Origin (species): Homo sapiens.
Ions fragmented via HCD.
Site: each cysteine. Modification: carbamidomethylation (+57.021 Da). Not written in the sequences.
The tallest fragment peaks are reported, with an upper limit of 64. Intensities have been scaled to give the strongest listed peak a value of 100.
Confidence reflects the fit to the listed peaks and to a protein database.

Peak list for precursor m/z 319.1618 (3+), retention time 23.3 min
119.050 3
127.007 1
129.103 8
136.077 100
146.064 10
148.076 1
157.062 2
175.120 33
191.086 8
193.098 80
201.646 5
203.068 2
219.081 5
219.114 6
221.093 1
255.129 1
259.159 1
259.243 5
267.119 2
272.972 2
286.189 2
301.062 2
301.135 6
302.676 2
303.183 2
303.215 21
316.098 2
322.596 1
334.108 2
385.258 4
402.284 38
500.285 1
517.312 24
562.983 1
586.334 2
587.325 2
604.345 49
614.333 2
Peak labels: y(1) (175.120); y(2) (303.215); y(3) (402.284); y(3)(2+) (201.646); y(4) (517.312); y(4)(2+) (259.159); y(5) (604.345); y(5)(2+) (302.676); b(2) (221.093); y(2)-NH3 (286.189); y(3)-NH3 (385.258); y(4)-NH3 (500.285); y(5)-H2O (586.334); a(2) (193.098); internal-MS-CO (191.086); internal-SD (203.068); internal-MS (219.081); internal-MSD-H2O (316.098); internal-MSD (334.108); immonium Y (136.077)
Call: GYMSDVKR, probability 99%
Mass error: +4.5 ppm
Intensity explained: 87%
Taxon: Homo sapiens